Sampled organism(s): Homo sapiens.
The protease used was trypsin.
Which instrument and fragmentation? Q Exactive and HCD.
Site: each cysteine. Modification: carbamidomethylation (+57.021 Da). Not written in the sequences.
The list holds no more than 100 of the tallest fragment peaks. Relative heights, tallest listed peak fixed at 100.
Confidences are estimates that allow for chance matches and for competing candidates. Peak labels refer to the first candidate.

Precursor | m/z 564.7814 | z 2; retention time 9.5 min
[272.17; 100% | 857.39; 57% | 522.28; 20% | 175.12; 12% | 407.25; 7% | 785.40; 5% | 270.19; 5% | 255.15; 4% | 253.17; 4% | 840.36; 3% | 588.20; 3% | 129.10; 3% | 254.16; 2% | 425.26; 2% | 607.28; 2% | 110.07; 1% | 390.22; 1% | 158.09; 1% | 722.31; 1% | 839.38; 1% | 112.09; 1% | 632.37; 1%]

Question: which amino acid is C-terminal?
It is arginine (R).

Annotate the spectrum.
110.07 immonium H, 112.09 immonium R-NH3, 158.09 y1-NH3, 175.12 y1, 253.17 b2-NH3, 254.16 y2-H2O, 255.15 y2-NH3, 270.19 b2, 272.17 y2, 390.22 b3-NH3, 407.25 b3, 522.28 b4, 607.28 y5, 722.31 y6, 839.38 b7-H2O, 840.36 b7-NH3, 857.39 b7

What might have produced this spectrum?
LRHN(+0.98)GYDPR (firm, 99%)

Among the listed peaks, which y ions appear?
y1, y2, y5 and y6.

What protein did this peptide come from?
Creatine kinase S-type, mitochondrial (CKMT2, P17540), residues 129 to 137.

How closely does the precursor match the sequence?
The m/z should be 564.7809 in theory, so the error is +0.9 ppm.

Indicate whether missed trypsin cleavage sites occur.
Uncut after R2; total 1.